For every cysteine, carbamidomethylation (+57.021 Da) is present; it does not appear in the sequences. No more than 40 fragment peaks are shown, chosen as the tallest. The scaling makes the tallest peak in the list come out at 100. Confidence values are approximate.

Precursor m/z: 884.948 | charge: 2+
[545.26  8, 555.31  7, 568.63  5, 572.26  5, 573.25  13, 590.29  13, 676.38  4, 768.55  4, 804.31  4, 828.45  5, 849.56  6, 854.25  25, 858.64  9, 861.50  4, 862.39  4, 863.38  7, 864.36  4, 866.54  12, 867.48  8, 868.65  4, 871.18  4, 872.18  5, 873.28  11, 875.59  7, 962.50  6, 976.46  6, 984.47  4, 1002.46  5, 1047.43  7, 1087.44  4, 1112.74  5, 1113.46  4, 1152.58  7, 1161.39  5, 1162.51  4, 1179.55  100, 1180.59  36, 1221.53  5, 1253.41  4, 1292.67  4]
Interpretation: GFSNAIPTGTFTNISNK
Confidence in the match: uncertain
Alternatives: n/a
Measured neutral mass: 1767.881 Da
Interpreted peaks:
- 1179.55: y11
- 1180.59: y11 iso1
- 590.29: b6
- 573.25: b6-NH3
- 828.45: b9-NH3
- 572.26: b6-H2O
- 676.38: y6
- 1292.67: y12

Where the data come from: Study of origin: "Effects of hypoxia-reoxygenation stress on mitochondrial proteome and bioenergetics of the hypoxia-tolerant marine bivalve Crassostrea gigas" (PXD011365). The material is from Magallana gigas. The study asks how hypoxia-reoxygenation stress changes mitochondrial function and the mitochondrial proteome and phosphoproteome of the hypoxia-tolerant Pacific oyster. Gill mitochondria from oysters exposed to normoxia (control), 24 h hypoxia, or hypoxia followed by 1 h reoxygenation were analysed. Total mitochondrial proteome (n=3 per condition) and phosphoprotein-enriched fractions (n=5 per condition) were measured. Sample conditions: material: gill mitochondria; extract: phosphoprotein-enriched mitochondrial proteins. Proteolysis: trypsin. MS2 resolution: low (0.5 m/z tolerance).